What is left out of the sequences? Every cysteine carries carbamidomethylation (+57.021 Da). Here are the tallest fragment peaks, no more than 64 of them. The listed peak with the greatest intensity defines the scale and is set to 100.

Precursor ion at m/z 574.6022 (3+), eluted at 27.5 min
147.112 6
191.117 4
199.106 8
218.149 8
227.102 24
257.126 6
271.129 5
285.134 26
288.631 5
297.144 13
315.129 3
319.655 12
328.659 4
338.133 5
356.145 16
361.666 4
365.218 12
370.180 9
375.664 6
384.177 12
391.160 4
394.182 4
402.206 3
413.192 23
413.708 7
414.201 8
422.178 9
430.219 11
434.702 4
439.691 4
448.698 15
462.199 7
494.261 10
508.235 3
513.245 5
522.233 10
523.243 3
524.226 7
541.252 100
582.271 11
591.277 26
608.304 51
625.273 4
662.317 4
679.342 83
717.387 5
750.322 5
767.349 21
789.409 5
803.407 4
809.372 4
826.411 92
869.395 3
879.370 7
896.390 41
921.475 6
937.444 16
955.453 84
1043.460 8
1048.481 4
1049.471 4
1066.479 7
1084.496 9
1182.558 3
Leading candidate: FHQQPEEFANEFAK
Match confidence: confident
Modified residues: none | Monoisotopic mass: 1720.7845 Da | Share of listed intensity explained: 87% | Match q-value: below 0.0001 | From protein: Catalase-peroxidase (katG, A0A0D8FQQ1) | Stretches of unproven order: F1-H2
Peak identities: 147.11 is y1 | 199.11 is int(PE-CO) | 218.15 is y2 | 227.10 is int(PE) | 257.13 is int(QQ) | 271.13 is b4^2+ | 285.13 is b2 | 315.13 is int(ANE) | 319.66 is b5^2+ | 338.13 is int(PEE-H2O) | 356.15 is int(PEE) | 365.22 is y3 | 375.66 is b6-NH3^2+ | 384.18 is b6^2+ | 391.16 is int(NEF) | 394.18 is int(HQQ) | 413.19 is b3 | 413.71 is y7^2+ | 439.69 is b7-H2O^2+ | 448.70 is b7^2+ | 462.20 is int(EFAN) | 494.26 is y4 | 522.23 is b8^2+ | 523.24 is b4-H2O | 524.23 is b4-NH3 | 541.25 is b4 | 582.27 is y10-H2O^2+ | 591.28 is y10^2+ | 608.30 is y5 | 662.32 is y6-NH3 | 679.34 is y6 | 750.32 is b6-NH3 | 767.35 is b6 | 826.41 is y7 | 879.37 is b7-NH3 | 896.39 is b7 | 937.44 is y8-H2O | 955.45 is y8 | 1043.46 is b8 | 1066.48 is y9-H2O | 1084.50 is y9

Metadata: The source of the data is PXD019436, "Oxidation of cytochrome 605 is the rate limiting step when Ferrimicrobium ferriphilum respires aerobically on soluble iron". The biological source of the sample is Ferrimicrobium acidiphilum DSM 19497. Experimental condition: strain: DSM 19497; material: cells. Proteolytic enzyme: trypsin. Instrument = Orbitrap Fusion; fragmentation = HCD.